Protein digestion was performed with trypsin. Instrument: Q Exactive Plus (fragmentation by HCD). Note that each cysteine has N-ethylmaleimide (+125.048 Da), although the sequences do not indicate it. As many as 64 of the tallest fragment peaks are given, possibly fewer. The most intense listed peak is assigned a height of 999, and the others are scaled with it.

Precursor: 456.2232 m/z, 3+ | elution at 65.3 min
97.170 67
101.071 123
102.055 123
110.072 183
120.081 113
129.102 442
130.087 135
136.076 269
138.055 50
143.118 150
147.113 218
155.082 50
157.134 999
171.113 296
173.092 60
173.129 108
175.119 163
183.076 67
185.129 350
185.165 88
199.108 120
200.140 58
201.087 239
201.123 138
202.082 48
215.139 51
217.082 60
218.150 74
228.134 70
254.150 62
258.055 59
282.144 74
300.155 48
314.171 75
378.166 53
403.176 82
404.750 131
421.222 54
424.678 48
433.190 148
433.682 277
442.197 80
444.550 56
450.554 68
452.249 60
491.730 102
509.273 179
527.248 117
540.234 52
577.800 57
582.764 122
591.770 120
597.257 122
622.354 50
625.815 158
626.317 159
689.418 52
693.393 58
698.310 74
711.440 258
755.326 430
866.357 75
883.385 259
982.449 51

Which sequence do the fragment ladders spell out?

The precursor is at m/z 456.2232, its charge is 3+, and its neutral mass is 1365.648 Da.

y series | from C-terminus | start H2O + H+ (19.018):
y1 175.119: +156.101 = R
y2 403.176: +228.057 = C(+125.05)
y3 540.234: +137.058 = H
y4 597.257: +57.023 = G
y5 698.310: +101.053 = T
y6 755.326: +57.016 = G
y7 883.385: +128.059 = Q
y8 982.449: +99.064 = V
Taking the last y ion from MH+ leaves 384.21 = a gap, not read here

b series read N-terminus first; origin at a proton (1.007):
b2 185.129: +184.122 = tentatively A + L/I, order unknown
b3 314.171: +129.042 = E

Between the cleavages of b 314.171 and y 982.449, by the precursor mass: 71.04 = A

So far the sequence reads [184.122]EAVQGTGHCR, with masses in place of the unread parts.

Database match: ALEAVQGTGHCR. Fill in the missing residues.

184.122 Da is AL, whose residues add up to 184.121.
The peptide's calculated mass is 1365.646 Da.

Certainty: very strong
Fragment annotation: 175.119 -> y(1), 403.176 -> y(2), 540.234 -> y(3), 597.257 -> y(4), 698.310 -> y(5), 755.326 -> y(6), 378.166 -> y(6)^2+, 883.385 -> y(7), 442.197 -> y(7)^2+, 982.449 -> y(8), 491.730 -> y(8)^2+, 527.248 -> y(9)^2+, 591.770 -> y(10)^2+, 185.129 -> b(2), 314.171 -> b(3), 866.357 -> y(7)-NH3, 433.190 -> y(7)-H2O^2+, 433.682 -> y(7)-NH3^2+, 582.764 -> y(10)-H2O^2+, 157.134 -> a(2), 143.118 -> int(AV-CO), 171.113 -> int(AV), 173.092 -> int(EA-CO), 183.076 -> int(EA-H2O), 200.140 -> int(VQ-CO), 201.087 -> int(EA), 228.134 -> int(VQ), 282.144 -> int(EAV-H2O), 300.155 -> int(EAV), 101.071 -> Q immonium, 102.055 -> E immonium, 110.072 -> H immonium